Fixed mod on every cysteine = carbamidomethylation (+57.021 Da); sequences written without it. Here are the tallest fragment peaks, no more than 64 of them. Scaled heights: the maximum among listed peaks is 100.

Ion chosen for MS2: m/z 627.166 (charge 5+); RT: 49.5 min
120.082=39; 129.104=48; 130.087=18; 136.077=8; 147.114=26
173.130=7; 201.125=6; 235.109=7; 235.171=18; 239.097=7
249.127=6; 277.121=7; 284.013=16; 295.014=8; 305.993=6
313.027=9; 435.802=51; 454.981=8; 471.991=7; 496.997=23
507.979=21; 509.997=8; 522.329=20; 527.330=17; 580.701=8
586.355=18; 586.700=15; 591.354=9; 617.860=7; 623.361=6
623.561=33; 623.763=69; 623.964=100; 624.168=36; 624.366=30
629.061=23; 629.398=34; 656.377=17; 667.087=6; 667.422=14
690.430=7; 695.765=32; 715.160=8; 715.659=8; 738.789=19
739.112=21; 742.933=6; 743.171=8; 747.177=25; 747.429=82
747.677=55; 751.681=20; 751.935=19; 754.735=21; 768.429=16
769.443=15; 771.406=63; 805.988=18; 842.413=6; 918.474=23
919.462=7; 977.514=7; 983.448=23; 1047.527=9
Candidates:
1) TRLGLDDFESLKVIGRGAFGEVRLVQKK | 0.90
Elemental formula: C140H235N41O40
Cleavages seen: 8 of 27
Source protein: Serine/threonine-protein kinase 38-like (STK38L, Q9Y2H1)
Location: 83-110
Measured neutral mass: 3130.794 Da
Order taken from the database: T1-D6, S10-L11, V13-E21, V22-K27
Identified fragments: 147.114: y1 | 435.802: y7^2 | 586.355: y16^3 | 629.061: y17^3 | 695.765: y19^3 | 738.789: y20^3 | 656.377: b6 | 771.406: b7 | 918.474: b8 | 1047.527: b9 | 754.735: b21^3 | 129.104: y1-18 | 130.087: y1-17 | 623.561: prec-18^5 | 623.763: prec-17^5 | 120.082: imm(F) | 623.964: prec-17^5 13C | 624.168: prec-17^5 13C2 | 624.366: prec-17^5 13C3 | 629.398: y17^3 13C

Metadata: The origin of the sample is Homo sapiens. The peptides result from digestion with trypsin. Fragmentation by HCD.